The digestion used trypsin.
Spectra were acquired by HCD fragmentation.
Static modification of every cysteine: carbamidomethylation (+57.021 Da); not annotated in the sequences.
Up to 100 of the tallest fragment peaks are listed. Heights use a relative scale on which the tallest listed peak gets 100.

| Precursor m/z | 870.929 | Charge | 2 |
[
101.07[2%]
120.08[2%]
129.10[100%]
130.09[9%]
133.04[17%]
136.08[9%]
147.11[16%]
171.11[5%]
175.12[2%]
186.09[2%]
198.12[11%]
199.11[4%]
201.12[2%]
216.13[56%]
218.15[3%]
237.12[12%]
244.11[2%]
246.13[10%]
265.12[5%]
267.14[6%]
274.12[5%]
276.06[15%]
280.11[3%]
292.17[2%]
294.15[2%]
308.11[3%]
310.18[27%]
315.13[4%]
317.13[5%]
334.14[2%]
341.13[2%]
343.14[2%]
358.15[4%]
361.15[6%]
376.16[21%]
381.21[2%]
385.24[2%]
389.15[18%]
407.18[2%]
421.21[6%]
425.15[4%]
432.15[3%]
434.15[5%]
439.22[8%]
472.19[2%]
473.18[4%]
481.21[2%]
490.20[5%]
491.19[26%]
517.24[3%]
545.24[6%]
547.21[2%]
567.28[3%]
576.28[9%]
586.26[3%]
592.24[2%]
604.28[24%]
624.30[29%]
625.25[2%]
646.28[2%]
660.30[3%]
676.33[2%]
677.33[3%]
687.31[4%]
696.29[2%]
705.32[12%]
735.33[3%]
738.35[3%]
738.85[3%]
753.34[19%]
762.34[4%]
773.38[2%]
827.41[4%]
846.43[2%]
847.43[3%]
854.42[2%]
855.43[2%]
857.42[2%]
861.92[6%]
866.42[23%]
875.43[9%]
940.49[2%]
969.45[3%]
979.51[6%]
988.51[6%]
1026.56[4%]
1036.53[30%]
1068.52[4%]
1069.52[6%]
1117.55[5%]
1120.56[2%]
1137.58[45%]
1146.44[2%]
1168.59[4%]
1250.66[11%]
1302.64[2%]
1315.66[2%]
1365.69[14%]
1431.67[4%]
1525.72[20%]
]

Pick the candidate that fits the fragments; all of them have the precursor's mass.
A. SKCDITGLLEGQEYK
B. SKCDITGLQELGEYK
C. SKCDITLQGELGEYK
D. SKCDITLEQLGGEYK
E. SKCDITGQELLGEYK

SKCDITGLLEGQEYK, option A.

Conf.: confident, 99%
Peaks accounted for: 129.10 = y1-H2O, 216.13 = b2, 1137.58 = y10, 1036.53 = y9, 624.30 = y5, 310.18 = y2, 491.19 = b4, 604.28 = b5, 866.42 = y7, 376.16 = b3, 1525.72 = y13, 753.34 = y6, 389.15 = int. CDI, 133.04 = imm C(cam), 147.11 = y1, 276.06 = int. CD, 1365.69 = y12, 705.32 = b6, 1250.66 = y11, 198.12 = b2-H2O, 136.08 = imm Y, 875.43 = b8, 130.09 = y1-NH3, 576.28 = a5, 439.22 = y3, 861.92 = precursor-H2O 2+, 979.51 = y8, 988.51 = b9, 421.21 = y3-H2O, 1117.55 = b10, 171.11 = int. GL, 490.20 = int. CDIT, 199.11 = b2-NH3, 687.31 = b6-H2O, 358.15 = b3-H2O, 1431.67 = b13, 827.41 = y14 2+, 762.34 = b7, 473.18 = b4-H2O, 315.13 = int. EGQ, 847.43 = a8, 567.28 = y4, 677.33 = a6, 517.24 = int. KCDI, 586.26 = b5-H2O, 735.33 = y6-H2O, 857.42 = b8-H2O, 292.17 = y2-H2O, 186.09 = int. GQ, 1302.64 = b12, 101.07 = imm Q, 1120.56 = y10-NH3, 385.24 = int. ITGL